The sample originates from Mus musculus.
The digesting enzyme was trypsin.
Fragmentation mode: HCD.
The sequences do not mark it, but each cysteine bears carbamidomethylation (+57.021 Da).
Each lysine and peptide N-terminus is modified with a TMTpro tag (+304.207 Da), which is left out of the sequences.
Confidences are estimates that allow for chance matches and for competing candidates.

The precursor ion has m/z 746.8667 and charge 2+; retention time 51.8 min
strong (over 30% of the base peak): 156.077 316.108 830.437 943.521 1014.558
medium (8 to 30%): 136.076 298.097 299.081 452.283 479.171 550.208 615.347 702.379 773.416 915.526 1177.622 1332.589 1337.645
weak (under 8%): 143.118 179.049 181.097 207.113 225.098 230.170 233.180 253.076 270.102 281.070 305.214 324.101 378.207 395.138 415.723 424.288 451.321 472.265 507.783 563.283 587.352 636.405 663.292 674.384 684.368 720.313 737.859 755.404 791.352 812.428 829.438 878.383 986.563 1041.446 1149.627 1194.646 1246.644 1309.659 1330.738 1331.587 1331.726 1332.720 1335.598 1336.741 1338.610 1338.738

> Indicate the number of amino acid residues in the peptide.
10 residues.

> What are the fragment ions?
156.08 -> y1; 316.11 -> y2; 479.17 -> y3; 550.21 -> y4; 663.29 -> y5; 720.31 -> y6; 791.35 -> y7; 878.38 -> y8; 1041.45 -> y9; 452.28 -> b1; 615.35 -> b2; 702.38 -> b3; 773.42 -> b4; 830.44 -> b5; 943.52 -> b6; 1014.56 -> b7; 1177.62 -> b8; 1337.65 -> b9; 298.10 -> y2-H2O; 684.37 -> b3-H2O; 755.40 -> b4-H2O; 812.43 -> b5-H2O; 424.29 -> a1; 587.35 -> a2; 674.38 -> a3; 915.53 -> a6; 986.56 -> a7; 1149.63 -> a8; 1309.66 -> a9; 737.86 -> parent-H2O++; 324.10 -> int. YC; 395.14 -> int. AYC; 136.08 -> Imm-Y; 305.21 -> tag ion

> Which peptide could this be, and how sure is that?
FYSAGLAYCH, 0.99

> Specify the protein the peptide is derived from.
Retinol dehydrogenase 11 (Rdh11, Q9QYF1), residues 192 to 201; number of other genes with the same peptide: 1.

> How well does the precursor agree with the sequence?
Since the calculated m/z is 746.8643, the error works out to +3.2 ppm.

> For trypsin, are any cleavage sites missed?
No, none.

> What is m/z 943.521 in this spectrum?
The annotation at m/z 943.521 is b6, which stands for the first 6 residues (FYSAGL), charge 1+.